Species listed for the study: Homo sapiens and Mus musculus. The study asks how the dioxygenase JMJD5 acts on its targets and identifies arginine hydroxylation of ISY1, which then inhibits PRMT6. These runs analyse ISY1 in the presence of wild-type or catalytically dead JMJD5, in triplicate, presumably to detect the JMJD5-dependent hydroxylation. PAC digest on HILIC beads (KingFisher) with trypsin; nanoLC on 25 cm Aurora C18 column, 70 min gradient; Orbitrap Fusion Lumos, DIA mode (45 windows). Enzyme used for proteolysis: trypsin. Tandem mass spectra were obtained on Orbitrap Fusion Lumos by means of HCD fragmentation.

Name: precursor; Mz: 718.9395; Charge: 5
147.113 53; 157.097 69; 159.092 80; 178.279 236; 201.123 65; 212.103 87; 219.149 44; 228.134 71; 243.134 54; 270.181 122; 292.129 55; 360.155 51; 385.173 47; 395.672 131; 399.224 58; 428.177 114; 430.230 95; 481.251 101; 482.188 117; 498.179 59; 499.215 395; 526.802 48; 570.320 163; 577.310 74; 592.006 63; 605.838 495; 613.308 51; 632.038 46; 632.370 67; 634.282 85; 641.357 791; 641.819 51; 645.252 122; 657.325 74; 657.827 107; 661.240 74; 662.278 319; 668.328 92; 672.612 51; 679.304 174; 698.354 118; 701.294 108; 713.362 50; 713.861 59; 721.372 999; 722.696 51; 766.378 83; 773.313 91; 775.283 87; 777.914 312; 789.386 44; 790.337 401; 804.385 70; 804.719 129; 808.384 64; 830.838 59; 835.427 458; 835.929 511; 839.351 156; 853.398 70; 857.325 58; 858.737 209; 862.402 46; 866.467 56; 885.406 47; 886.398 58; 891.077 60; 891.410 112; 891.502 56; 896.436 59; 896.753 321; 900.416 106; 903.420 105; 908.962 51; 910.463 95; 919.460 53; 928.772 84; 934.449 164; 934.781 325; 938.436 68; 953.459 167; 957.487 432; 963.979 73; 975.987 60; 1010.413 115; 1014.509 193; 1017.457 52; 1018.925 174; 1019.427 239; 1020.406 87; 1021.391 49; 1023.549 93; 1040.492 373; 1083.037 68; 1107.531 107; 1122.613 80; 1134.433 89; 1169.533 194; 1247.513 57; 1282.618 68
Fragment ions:
y1	147.113
b2	212.103
int LN	228.134
int YQ	292.129
int PFD	360.155
int PTDA	385.173
b4	428.177
y12+++	481.251
b5-NH3	482.188
int DMHN	498.179
b5	499.215
y8++	526.802
y9++	570.320
y10++	605.838
a6	634.282
y11++	641.357
b6-NH3	645.252
b6	662.278
y12++	721.372
b7-NH3	773.313
y13++	777.914
b7	790.337
y20+++	804.385
y20+++ iso1	804.719
b14-NH3++	830.838
y14++	835.427
y14++ iso1	835.929
b14++	839.351
y21+++	858.737
b8-H2O	885.406
b8-NH3	886.398
y22+++	896.753
b8	903.420
y15++	908.962
y23+++	934.449
y23+++ iso1	934.781
y16++	957.487
b17-NH3++	1010.413
y17++	1014.509
b9	1017.457
b17++	1018.925
b17++ iso1	1019.427
y18++	1083.037
y9-NH3	1122.613
Best candidate: NPTDAYQLNYDMHNPFDIC[Carbamidomethyl]AASYRPIYRGK [98%]
Formula: C159H232N44O48S2
Calculated mass: 3589.6507 Da
Error: +2.9 ppm
Bonds covered: 20 of 29
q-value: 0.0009
Organism: Homo sapiens
Order taken from the database: N1-P2, T3-D4, D11-M12, Y23-G29